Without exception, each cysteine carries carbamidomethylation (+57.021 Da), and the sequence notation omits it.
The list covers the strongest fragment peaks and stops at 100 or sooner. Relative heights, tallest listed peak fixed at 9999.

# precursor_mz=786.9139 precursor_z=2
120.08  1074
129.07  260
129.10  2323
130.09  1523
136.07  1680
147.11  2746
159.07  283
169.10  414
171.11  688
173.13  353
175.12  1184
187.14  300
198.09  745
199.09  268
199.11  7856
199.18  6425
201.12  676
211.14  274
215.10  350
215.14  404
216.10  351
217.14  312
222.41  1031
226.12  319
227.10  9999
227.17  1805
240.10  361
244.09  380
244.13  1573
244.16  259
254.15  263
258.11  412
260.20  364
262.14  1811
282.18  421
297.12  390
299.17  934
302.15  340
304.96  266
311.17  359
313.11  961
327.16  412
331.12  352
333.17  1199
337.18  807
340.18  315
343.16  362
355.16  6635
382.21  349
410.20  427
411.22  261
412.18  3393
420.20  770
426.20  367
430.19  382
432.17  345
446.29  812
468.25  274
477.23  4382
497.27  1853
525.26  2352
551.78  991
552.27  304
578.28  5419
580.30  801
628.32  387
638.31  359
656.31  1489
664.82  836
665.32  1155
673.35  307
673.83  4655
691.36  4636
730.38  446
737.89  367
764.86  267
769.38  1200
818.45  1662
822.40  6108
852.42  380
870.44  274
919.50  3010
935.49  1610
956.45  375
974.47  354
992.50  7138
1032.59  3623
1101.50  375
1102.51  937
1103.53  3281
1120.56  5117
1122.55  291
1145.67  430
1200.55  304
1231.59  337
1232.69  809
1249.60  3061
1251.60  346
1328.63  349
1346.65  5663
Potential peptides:
1. ILPEQGLMLTGSADK	99%
PTMs: none; Chemical formula: C68H117N17O23S; Calculated mass: 1571.8229 Da; Mass error: -6.1 ppm; Cleavages seen: 14 of 14; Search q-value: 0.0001; Protein's organism: Mus musculus
Peak labels:
ion	m/z
y1-H2O	129.10
y1-NH3	130.09
y1	147.11
int TG	159.07
int GL	171.11
int LT-CO	187.14
int GSA-H2O	198.09
int PE-CO	199.11
a2	199.18
int LP	211.14
int LT	215.14
int GSA	216.10
int PE	227.10
b2	227.17
int EQ-H2O	240.10
y2-H2O	244.13
int EQ	258.11
y2	262.14
int QGL	299.17
int GLM	302.15
int GSAD	331.12
y3	333.17
int LPE	340.18
int PEQ	355.16
int PEQG	412.18
y4	420.20
y9²⁺	468.25
y5	477.23
int PEQGL	525.26
y11-H2O²⁺	551.78
y11-NH3²⁺	552.27
y6	578.28
int PEQGLM	656.31
y13-H2O²⁺	664.82
y13-NH3²⁺	665.32
y7-H2O	673.35
y13²⁺	673.83
y7	691.36
y14²⁺	730.38
y8	822.40
y9	935.49
y10	992.50
y11-NH3	1103.53
y11	1120.56
y12-H2O	1231.59
y12	1249.60
y13-H2O	1328.63
y13	1346.65

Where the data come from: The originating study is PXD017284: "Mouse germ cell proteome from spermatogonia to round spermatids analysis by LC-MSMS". Organism: Mus musculus. The peptides come from proteins digested with trypsin. Note that the data were acquired on Q Exactive HF with HCD fragmentation.